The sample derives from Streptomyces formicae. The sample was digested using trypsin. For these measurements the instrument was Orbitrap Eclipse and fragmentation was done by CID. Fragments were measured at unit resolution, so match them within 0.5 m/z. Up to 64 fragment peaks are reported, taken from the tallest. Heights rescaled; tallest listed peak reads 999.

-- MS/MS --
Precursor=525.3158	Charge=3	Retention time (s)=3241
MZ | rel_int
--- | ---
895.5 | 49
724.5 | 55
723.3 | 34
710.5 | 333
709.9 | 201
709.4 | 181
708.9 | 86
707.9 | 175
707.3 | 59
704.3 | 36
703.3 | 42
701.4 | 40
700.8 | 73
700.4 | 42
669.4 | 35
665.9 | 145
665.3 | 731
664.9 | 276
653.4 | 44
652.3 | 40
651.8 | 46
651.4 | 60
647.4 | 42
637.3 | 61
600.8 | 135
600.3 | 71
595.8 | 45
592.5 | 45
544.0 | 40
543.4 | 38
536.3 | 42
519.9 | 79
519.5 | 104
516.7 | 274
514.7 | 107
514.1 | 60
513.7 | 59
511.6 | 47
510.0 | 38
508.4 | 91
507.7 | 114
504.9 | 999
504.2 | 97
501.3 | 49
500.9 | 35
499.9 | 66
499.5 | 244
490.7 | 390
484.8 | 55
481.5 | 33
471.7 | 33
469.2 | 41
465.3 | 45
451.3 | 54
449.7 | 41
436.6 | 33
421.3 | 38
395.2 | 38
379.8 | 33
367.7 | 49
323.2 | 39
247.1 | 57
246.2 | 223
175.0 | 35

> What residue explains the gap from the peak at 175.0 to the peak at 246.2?
With a residue mass of 71.0, alanine (A) matches the gap of 71.2.

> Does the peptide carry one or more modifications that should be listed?
Yes, the peptide carries a TMTpro tag on the N-terminus.

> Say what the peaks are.
665.3,b9^2
246.2,y2
600.8,b8^2
507.7,y9^2
519.5,precursor-18^3
504.2,y4
703.3,y6
543.4,b2-17
175.0,y1

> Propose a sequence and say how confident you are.
(tmtpro)-RVVVLAQEEAR (confident, 99%)

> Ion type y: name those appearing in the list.
y1, y2, y4, y6 and y9.